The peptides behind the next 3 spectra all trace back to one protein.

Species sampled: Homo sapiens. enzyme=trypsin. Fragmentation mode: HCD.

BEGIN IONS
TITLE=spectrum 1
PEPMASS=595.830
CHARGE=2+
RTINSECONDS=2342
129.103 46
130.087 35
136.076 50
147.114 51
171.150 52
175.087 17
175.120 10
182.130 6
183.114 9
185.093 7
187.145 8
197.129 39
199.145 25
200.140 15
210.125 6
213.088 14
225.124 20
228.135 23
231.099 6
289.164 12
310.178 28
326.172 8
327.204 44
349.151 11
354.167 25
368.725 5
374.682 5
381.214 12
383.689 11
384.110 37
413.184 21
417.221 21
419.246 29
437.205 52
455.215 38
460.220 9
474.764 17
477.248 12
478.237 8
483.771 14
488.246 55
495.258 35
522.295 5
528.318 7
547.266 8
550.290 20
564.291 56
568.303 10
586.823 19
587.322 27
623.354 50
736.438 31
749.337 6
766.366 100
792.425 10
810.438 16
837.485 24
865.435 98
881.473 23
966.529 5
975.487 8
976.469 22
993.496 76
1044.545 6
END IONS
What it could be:
1. (pyro)-QLETLKNAYK (near certain)
Fragment matches:
437.205 → b_4-H2O
147.114 → y_1
623.354 → y_5
136.076 → immonium Y
129.103 → y_1-H2O
197.129 → a_2
455.215 → b_4
495.258 → y_4
130.087 → y_1-NH3
736.438 → y_6
419.246 → y_7(2+)
310.178 → y_2
587.322 → precursor-H2O(2+) M+1
354.167 → b_3
837.485 → y_7
881.473 → b_8
550.290 → b_5-H2O
225.124 → b_2
586.823 → precursor-H2O(2+)
474.764 → y_8-H2O(2+)
810.438 → b_7
213.088 → int. ET-H2O
483.771 → y_8(2+)
477.248 → y_4-H2O
381.214 → y_3
349.151 → int. NAY
568.303 → b_5
792.425 → b_7-H2O
326.172 → a_3
1044.545 → b_9
231.099 → int. ET
368.725 → y_6(2+)
966.529 → y_8

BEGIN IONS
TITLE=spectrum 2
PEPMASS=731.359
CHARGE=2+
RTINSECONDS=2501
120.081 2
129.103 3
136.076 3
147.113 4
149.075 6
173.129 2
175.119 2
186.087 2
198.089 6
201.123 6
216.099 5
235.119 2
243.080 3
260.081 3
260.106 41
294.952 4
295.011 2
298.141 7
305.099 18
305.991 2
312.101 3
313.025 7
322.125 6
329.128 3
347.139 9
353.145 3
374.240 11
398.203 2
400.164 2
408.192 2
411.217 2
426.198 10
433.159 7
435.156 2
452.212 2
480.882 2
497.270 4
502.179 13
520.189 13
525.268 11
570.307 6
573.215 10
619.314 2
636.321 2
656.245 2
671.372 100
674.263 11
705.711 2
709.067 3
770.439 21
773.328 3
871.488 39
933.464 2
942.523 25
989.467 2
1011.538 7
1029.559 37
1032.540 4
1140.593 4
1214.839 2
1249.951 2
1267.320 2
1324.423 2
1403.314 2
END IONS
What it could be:
1. (ac)-MMQSATVPAEGAVK (near certain)
Fragment matches:
671.372 → y_7
260.106 → int. MQ
871.488 → y_9
1029.559 → y_11
942.523 → y_10
770.439 → y_8
305.099 → b_2
502.179 → b_4-H2O
520.189 → b_4
674.263 → b_6-H2O
374.240 → y_4
525.268 → int. PAEGAV
426.198 → int. PAEGA
573.215 → b_5-H2O
347.139 → int. MQS
298.141 → int. PAE
433.159 → b_3
1011.538 → y_11-H2O
570.307 → y_12-H2O(2+)
201.123 → int. TV
198.089 → int. QS-H2O
216.099 → int. QS
147.113 → y_1
1140.593 → y_12-NH3
773.328 → b_7-H2O
329.128 → int. MQS-H2O
129.103 → y_1-H2O
636.321 → y_13-NH3(2+)
173.129 → int. TV-CO

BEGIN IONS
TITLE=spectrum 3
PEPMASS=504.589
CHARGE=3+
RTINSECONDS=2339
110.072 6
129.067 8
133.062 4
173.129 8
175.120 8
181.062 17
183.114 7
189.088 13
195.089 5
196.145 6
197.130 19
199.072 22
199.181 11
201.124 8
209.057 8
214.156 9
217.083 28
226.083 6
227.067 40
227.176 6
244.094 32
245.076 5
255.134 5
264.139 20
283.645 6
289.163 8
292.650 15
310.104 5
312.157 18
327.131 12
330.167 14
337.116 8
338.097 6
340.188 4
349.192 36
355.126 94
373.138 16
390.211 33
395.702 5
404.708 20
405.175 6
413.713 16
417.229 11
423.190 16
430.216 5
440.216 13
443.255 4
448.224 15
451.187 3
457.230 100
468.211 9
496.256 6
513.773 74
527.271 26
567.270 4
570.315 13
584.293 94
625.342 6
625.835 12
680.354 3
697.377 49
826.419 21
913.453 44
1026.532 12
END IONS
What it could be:
1. EDQILSELGHTNR (near certain)
Fragment matches:
457.230 → y_8(2+)
584.293 → y_5
355.126 → b_3-H2O
513.773 → y_9(2+)
697.377 → y_6
913.453 → y_8
227.067 → b_2-H2O
349.192 → y_6(2+)
390.211 → y_3
244.094 → int. DQ
217.083 → a_2
527.271 → y_4
826.419 → y_7
264.139 → y_4(2+)
404.708 → y_7-H2O(2+)
312.157 → int. LSE-H2O
413.713 → y_7(2+)
373.138 → b_3
292.650 → y_5(2+)
448.224 → y_8-H2O(2+)
330.167 → int. LSE
570.315 → y_10(2+)
1026.532 → y_9
625.835 → y_11-NH3(2+)
199.181 → int. IL-CO
468.211 → b_4-H2O
289.163 → y_2
175.120 → y_1
201.124 → int. LS
173.129 → int. LS-CO
183.114 → int. LS-H2O
227.176 → int. IL
110.072 → immonium H
283.645 → y_5-H2O(2+)
625.342 → y_11-H2O(2+)
255.134 → y_4-H2O(2+)
195.089 → int. GH
245.076 → b_2
567.270 → y_5-NH3
340.188 → y_6-H2O(2+)
443.255 → int. ILSE
680.354 → y_6-NH3

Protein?
LIM/homeobox protein Lhx4 (LHX4, Q969G2).

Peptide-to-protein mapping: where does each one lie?
MMQSATVPAEGAVK (1-14), QLETLKNAYK (168-177), EDQILSELGHTNR (260-272).

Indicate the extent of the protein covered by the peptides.
In residues: 37 of 390, or 9%.